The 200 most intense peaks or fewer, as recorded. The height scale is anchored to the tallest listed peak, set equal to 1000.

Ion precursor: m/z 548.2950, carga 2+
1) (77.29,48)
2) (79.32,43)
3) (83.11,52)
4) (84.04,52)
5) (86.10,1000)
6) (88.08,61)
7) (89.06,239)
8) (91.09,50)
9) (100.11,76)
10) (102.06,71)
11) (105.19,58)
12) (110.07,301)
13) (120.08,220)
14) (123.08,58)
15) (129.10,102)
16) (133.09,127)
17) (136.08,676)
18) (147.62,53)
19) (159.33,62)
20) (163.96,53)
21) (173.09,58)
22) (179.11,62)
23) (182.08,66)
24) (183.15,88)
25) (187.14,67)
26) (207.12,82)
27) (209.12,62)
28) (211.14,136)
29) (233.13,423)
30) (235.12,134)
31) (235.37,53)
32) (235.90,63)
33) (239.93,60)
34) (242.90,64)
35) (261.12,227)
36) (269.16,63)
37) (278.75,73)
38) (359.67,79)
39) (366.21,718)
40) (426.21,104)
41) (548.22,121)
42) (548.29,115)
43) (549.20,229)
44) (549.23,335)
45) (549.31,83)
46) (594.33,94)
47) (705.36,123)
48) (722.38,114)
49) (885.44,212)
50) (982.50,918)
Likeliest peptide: IPYQDLPHL (prob. 99%)
Chemical formula: C52H78N12O14
Calculated mass: 1094.5760 Da
Explained intensity: 65%
Bond coverage: 6 of 8
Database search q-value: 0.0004
Protein's organism: Homo sapiens
Order not shown by the fragments: D5-L6, H8-L9
Peak identities:
imm. Q-NH3 84.04
imm. L/I 86.10
imm. H 110.07
imm. Y 136.08
a2 183.15
int. PH-CO 207.12
b2 211.14
int. PY-CO 233.13
int. PH 235.12
int. PY 261.12
y2 269.16
y3 366.21
prec²⁺ 548.29
y5 594.33
y6-NH3 705.36
y6 722.38
y7 885.44
y8 982.50

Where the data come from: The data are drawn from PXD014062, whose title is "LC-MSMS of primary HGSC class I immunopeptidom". The analysed material came from Homo sapiens. Recorded for this sample: material: ovarian tumor tissue; clinical group: high-grade serous ovarian carcinoma; extract: MHC class I immunoprecipitated peptides (W6/32). A protease was not used on the sample before the peptides were measured. Note that the instrument was Q Exactive HF.